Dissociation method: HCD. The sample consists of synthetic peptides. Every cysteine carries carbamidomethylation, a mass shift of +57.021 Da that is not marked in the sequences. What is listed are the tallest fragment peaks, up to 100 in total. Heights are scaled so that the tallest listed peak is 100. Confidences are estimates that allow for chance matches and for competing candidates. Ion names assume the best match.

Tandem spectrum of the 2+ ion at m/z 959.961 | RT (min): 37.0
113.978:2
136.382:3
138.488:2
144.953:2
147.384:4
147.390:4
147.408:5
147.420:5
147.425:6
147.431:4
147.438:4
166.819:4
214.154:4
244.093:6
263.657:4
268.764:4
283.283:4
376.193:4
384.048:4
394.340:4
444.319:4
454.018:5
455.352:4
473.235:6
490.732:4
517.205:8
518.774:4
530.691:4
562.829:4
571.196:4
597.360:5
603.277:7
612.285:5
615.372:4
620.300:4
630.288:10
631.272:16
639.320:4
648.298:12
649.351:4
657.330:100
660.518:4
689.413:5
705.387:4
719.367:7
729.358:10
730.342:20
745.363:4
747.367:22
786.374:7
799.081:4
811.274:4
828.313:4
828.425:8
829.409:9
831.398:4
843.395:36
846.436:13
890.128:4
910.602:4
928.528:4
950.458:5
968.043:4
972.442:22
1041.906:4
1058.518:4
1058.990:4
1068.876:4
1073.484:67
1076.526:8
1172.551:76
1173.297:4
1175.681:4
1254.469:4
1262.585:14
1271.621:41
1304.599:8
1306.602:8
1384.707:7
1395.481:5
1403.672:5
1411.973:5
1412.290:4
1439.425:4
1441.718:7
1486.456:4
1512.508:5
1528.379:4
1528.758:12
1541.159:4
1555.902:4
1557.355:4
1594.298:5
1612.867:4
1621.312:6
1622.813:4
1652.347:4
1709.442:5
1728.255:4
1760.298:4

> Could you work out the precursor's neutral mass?
From (m/z − 1.00728) × 2 we get 1917.907 Da.

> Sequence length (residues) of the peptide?
Length: 19 residues.

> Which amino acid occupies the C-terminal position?
R, arginine.

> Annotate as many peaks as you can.
* 376.193 = y4
* 657.330 = y7
* 786.374 = y8
* 843.395 = y9
* 972.442 = y10
* 1073.484 = y11
* 1172.551 = y12
* 1271.621 = y13
* 1384.707 = y14
* 1441.718 = y15
* 1528.758 = y16
* 244.093 = b2
* 648.298 = b6
* 747.367 = b7
* 846.436 = b8
* 1076.526 = b10
* 1262.585 = b12
* 639.320 = y7-H2O
* 517.205 = b5-H2O
* 630.288 = b6-H2O
* 631.272 = b6-NH3
* 729.358 = b7-H2O
* 730.342 = b7-NH3
* 828.425 = b8-H2O
* 829.409 = b8-NH3
* 1058.518 = b10-H2O
* 620.300 = a6
* 719.367 = a7

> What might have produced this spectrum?
ENFSGLVVTEGEPPSGGSR
Assignment confidence: 99%

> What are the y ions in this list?
y4, y7, y8, y9, y10, y11, y12, y13, y14, y15 and y16.